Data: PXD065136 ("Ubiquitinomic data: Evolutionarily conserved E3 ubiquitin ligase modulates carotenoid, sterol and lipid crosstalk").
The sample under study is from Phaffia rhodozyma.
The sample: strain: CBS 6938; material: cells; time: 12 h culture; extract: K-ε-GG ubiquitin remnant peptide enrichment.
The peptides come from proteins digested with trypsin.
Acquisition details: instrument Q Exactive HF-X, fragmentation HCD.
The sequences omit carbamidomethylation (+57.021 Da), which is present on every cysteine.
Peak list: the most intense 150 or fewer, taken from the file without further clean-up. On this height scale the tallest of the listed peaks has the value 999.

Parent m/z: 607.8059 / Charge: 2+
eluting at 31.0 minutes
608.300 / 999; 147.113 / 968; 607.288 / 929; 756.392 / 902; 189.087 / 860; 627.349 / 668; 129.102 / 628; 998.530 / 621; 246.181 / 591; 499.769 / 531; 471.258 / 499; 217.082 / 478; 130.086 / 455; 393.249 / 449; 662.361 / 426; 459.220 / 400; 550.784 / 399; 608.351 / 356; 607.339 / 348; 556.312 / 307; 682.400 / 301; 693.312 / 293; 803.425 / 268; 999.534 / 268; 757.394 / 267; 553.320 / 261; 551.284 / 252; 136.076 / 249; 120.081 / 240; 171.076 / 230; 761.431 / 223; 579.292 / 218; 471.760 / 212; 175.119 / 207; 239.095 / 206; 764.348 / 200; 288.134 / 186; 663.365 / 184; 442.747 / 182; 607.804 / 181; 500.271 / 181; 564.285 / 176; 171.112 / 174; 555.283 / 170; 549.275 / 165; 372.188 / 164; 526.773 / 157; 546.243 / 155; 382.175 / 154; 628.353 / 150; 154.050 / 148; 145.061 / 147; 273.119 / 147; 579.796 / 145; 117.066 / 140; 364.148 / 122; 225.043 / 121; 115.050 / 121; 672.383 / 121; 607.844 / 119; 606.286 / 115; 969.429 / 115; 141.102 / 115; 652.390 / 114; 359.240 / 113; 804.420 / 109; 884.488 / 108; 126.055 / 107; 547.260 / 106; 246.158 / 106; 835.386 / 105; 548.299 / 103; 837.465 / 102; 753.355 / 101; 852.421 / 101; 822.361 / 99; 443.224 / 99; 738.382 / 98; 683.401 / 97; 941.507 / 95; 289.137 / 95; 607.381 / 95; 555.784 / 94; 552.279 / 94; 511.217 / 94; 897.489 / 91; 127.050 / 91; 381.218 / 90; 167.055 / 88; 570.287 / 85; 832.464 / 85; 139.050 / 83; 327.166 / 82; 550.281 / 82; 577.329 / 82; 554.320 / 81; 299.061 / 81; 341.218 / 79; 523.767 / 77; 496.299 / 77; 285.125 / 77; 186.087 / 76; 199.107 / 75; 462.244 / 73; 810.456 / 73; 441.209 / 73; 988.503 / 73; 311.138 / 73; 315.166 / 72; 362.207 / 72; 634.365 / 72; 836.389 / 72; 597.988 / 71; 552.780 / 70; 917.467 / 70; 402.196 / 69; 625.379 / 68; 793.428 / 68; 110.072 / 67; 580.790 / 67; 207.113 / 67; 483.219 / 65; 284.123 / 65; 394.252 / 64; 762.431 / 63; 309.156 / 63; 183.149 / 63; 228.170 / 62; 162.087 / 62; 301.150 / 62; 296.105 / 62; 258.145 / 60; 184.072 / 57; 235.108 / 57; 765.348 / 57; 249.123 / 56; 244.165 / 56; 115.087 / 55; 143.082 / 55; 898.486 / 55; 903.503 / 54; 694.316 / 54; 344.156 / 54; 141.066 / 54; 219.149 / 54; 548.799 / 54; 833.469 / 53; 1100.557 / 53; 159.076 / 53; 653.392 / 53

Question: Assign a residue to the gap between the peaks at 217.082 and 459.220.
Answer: A difference of 242.138 is observed; it matches lysine (K) with a diglycine remnant of ubiquitin, residue mass 242.138.

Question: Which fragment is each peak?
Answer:
| m/z | ion |
|---|---|
| 147.113 | y_1 +K |
| 246.181 | y_2 +V |
| 393.249 | y_3 +F |
| 556.312 | y_4 +Y |
| 627.349 | y_5 +A |
| 756.392 | y_6 +E |
| 998.530 | y_7 +K[GG] |
| 499.769 | y_7^2 |
| 564.285 | y_8^2 +E |
| 217.082 | b_2 +SE |
| 459.220 | b_3 +K[GG] |
| 822.361 | b_6 +EAY |
| 969.429 | b_7 +F |
| 129.102 | y_1-18 |
| 130.086 | y_1-17 |
| 228.170 | y_2-18 |
| 738.382 | y_6-18 |
| 555.283 | y_8-18^2 |
| 441.209 | b_3-18 |
| 189.087 | a_2 |
| 607.804 | prec^2 |
| 207.113 | int(AY-28) |
| 235.108 | int(AY) |
| 311.138 | int(YF) |
| 364.148 | int(EAY) |
| 372.188 | int(EK[GG]) |
| 382.175 | int(AYF) |
| 443.224 | int(K[GG]EA) |
| 511.217 | int(EAYF) |
| 606.286 | int(K[GG]EAY) |
| 120.081 | imm. F |
| 136.076 | imm. Y |
| 394.252 | y_3+i |
| 500.271 | y_7^2+i |
| 555.784 | y_8-18^2+i |
| 628.353 | y_5+i |
| 757.394 | y_6+i |
| 999.534 | y_7+i |

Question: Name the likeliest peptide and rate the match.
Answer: SEK[GG]EAYFVK (99%)

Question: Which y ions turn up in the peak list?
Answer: y1, y2, y3, y4, y5, y6, y7 and y8.

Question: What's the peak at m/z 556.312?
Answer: The peak at m/z 556.312 is the ion y_4, which here means the last 4 residues (YFVK), charge 1+.